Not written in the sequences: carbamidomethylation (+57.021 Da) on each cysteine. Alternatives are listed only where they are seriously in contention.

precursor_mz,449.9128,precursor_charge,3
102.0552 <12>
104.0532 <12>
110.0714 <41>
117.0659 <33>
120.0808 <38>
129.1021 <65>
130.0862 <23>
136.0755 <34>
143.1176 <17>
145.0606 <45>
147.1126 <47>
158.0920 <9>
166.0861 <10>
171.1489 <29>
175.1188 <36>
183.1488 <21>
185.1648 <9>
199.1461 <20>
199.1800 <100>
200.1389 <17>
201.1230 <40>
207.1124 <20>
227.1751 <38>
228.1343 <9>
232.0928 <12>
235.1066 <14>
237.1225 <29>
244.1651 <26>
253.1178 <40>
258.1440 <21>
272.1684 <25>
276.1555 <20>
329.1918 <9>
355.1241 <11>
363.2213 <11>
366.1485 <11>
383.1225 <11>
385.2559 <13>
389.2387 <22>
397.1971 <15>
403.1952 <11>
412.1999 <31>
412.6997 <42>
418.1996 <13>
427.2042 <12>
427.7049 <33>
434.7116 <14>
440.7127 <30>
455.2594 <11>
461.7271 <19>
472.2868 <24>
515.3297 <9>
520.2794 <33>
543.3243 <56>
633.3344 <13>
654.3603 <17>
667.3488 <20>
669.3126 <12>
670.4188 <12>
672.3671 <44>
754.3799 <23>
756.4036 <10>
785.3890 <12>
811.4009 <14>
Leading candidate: ILNNHGLMPNPK
How sure: near certain, 99%
PTMs: none | Elemental formula: C59H98N18O16S | Theoretical neutral mass: 1346.7129 Da | Matched intensity: 26% | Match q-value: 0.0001
Annotation: 104.0532 -> Imm-M | 110.0714 -> Imm-H | 129.1021 -> y1-H2O | 130.0862 -> y1-NH3 | 147.1126 -> y1 | 199.1800 -> a2 | 227.1751 -> b2 | 228.1343 -> y4++ | 244.1651 -> y2 | 366.1485 -> int(NNH) | 455.2594 -> b4 | 756.4036 -> y7

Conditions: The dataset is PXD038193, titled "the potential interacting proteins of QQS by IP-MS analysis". Sample from Arabidopsis thaliana. Sample conditions: material: anthers; time: flower stage 12-15; genotype: QQS overexpression (35S:QQS-GFP); extract: anti-GFP immunoprecipitation. Protease: trypsin. Measured on LTQ (HCD).